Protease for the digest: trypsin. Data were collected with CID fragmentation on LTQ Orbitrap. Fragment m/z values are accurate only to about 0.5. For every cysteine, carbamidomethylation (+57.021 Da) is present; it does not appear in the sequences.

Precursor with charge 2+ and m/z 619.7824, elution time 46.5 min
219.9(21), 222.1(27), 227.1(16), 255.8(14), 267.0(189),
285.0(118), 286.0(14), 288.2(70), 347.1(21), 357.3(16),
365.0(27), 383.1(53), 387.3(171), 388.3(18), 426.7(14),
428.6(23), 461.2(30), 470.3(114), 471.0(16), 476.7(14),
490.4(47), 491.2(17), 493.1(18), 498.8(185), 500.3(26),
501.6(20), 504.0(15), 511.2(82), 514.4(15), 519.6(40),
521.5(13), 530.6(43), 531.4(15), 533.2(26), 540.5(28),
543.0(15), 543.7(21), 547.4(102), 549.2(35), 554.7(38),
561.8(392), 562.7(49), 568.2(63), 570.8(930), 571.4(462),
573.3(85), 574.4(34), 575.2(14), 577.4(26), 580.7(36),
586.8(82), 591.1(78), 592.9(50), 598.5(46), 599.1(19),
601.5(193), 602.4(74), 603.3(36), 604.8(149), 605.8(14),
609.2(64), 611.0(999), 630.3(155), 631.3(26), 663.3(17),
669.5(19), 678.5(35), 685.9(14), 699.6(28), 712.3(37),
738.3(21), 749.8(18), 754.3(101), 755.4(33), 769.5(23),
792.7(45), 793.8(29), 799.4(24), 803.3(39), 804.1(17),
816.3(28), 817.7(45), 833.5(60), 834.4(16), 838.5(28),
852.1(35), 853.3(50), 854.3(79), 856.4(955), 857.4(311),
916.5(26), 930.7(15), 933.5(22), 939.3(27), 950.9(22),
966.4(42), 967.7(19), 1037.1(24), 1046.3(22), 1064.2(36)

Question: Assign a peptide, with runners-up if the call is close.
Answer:
  GSGT(ph)PEGWVLR (very strong)

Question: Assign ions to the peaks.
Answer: precursor-H2O++ = 611.0; y7 = 856.4; precursor-H3PO4++ = 570.8; y7 13C = 857.4; y9-H3PO4++ = 498.8; y3 = 387.3; y5 = 630.3; b4-H3PO4 = 285.0; y8-H3PO4++ = 470.3; b8-H3PO4 = 754.3; y4 = 573.3; b6-H3PO4 = 511.2; y2 = 288.2; b6 = 609.2; b7-H3PO4 = 568.2; b4 = 383.1; b9-H3PO4 = 853.3; b10-H3PO4 = 966.4; y4 13C = 574.4; b8-H3PO4 13C = 755.4; y7-H2O = 838.5; b4-H2O = 365.0; y5 13C = 631.3; y3 13C = 388.3

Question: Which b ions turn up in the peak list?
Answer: b4 and b6.